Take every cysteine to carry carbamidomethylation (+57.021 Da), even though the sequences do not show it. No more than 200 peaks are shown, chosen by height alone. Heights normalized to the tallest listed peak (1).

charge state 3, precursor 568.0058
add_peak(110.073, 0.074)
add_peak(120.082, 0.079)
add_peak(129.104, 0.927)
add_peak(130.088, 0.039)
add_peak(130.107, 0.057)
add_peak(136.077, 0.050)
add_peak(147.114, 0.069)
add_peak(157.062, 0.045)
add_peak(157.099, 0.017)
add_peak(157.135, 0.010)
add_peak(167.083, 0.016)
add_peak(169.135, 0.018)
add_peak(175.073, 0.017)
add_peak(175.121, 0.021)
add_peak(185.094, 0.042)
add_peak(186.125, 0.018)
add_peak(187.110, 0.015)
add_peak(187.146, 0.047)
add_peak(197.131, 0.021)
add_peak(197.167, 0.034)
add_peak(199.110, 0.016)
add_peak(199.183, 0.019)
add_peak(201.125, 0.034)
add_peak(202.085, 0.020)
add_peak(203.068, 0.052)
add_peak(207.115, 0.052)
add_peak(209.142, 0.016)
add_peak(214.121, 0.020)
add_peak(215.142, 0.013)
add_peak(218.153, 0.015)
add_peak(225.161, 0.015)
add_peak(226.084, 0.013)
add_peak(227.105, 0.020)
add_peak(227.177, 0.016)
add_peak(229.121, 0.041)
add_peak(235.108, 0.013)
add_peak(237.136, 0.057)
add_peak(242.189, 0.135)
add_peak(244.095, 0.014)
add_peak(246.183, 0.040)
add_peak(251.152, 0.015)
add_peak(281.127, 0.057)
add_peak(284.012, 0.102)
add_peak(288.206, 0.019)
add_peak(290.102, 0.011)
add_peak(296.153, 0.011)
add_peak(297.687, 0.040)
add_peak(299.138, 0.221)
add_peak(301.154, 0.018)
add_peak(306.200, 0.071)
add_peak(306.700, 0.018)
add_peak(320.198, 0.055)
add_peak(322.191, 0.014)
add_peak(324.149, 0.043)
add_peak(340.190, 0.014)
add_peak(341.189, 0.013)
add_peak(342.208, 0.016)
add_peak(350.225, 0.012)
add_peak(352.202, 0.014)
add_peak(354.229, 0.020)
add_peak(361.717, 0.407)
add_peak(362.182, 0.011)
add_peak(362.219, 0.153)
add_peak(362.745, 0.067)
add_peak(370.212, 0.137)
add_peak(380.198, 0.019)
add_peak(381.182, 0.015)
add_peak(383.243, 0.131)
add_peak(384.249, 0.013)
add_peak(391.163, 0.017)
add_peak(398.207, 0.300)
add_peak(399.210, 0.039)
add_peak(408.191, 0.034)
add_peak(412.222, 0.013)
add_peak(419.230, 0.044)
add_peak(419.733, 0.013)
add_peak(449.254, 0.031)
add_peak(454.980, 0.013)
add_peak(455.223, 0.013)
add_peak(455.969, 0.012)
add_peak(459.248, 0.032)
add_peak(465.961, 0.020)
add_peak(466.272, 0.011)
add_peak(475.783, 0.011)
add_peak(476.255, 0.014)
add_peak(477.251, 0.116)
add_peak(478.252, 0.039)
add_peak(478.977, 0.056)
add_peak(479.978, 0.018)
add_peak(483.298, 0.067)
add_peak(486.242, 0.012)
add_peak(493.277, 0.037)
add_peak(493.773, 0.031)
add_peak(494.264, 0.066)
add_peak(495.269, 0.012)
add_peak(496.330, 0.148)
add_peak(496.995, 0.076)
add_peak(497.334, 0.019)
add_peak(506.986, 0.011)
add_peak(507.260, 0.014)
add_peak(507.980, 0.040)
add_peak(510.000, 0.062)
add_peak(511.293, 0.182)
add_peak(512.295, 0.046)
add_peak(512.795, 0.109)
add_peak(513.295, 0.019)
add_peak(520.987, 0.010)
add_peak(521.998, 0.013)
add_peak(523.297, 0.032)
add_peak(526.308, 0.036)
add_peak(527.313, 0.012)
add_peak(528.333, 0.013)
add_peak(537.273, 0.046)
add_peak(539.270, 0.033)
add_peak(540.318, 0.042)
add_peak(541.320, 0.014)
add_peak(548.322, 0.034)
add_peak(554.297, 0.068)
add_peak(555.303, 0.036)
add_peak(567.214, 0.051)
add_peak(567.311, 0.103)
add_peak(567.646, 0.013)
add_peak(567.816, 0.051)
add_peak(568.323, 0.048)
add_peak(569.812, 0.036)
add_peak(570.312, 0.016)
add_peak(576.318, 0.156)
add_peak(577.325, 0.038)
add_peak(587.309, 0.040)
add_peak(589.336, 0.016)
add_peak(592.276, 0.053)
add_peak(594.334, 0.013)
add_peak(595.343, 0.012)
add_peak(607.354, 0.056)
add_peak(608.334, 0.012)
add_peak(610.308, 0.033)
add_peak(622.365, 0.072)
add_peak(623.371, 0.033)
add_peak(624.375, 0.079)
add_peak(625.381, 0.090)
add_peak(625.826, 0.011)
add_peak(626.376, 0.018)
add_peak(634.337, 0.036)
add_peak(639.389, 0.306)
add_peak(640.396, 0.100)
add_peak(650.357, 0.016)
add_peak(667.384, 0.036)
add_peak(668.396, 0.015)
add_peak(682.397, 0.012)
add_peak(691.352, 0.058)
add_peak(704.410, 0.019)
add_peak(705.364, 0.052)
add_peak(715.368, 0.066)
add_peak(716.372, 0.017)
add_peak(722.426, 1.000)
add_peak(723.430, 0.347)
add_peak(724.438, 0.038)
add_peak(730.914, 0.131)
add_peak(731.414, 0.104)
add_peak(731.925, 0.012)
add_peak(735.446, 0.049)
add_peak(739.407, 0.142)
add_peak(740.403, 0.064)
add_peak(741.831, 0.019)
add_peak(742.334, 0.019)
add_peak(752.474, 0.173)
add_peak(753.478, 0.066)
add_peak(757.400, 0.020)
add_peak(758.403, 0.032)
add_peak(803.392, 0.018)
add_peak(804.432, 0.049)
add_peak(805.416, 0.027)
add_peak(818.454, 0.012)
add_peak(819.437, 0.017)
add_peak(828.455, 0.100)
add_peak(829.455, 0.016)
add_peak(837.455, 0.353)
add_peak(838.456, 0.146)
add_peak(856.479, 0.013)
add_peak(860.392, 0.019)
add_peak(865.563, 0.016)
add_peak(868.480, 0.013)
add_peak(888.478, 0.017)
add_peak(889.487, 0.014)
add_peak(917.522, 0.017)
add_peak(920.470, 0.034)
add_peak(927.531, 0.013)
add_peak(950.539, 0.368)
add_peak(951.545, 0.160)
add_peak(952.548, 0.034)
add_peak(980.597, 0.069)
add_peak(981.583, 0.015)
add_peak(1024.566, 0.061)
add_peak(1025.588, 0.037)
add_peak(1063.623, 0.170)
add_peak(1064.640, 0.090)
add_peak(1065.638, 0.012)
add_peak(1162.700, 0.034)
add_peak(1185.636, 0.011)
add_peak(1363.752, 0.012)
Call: LKPSNVLLDPELHVK
Match probability: 0.99
Modified residues: none; Chemical formula: C78H132N20O22; Monoisotopic mass: 1700.9825 Da; Bond coverage: 10 of 14; Neutral mass: 1700.996 Da
Matched peaks:
  722.426 y6
  129.104 y1-H2O
  361.717 y6++
  950.539 y8
  837.455 y7
  723.430 y6 M+1
  639.389 b6
  398.207 PSNV internal
  299.138 PSN internal
  511.293 PSNVL internal
  752.474 b7
  1063.623 y9
  951.545 y8 M+1
  576.318 PELHV internal
  362.219 y6++ M+1
  496.330 y4
  838.456 y7 M+1
  242.189 b2
  383.243 y3
  730.914 y13++
  477.251 PELH internal
  731.414 y13++ M+1
  640.396 b6 M+1
  624.375 PSNVLL internal
  110.073 immonium H
  622.365 b6-NH3
  147.114 y1
  753.478 b7 M+1
  130.107 y1-H2O M+1
  281.127 PSN-H2O internal
  237.136 HV internal
  320.198 b6++
  735.446 b7-NH3
  512.295 PSNVL internal M+1
  419.230 y7++
  540.318 b5
  185.094 PS internal
  229.121 LD internal
  246.183 y2
  399.210 PSNV internal M+1
  478.252 PELH internal M+1
  130.088 y1-NH3
  724.438 y6 M+2
  577.325 PELHV internal M+1
  952.548 y8 M+2
  201.125 LD-CO internal
  1162.700 y10
  623.371 b6-NH3 M+1
  523.297 b5-NH3
  214.121 NV internal
  227.105 PE internal
  202.085 SN internal
  199.183 LL-CO internal
  380.198 ELH internal
  497.334 y4 M+1
  513.295 PSNVL internal M+2
  704.410 y6-H2O
  186.125 NV-CO internal
  301.154 SNV internal
  157.099 PS-CO internal
  819.437 y7-H2O
  865.563 b8
  342.208 LLD internal
  167.083 PS-H2O internal
  209.142 HV-CO internal
  199.110 PE-CO internal
  227.177 LL internal
  225.161 b2-NH3
  251.152 LH internal
  541.320 b5 M+1
  340.190 PEL internal
  419.733 y7++ M+1
  384.249 y3 M+1
  350.225 LHV internal

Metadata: The sample material stems from Homo sapiens. Ion dissociation was performed by HCD.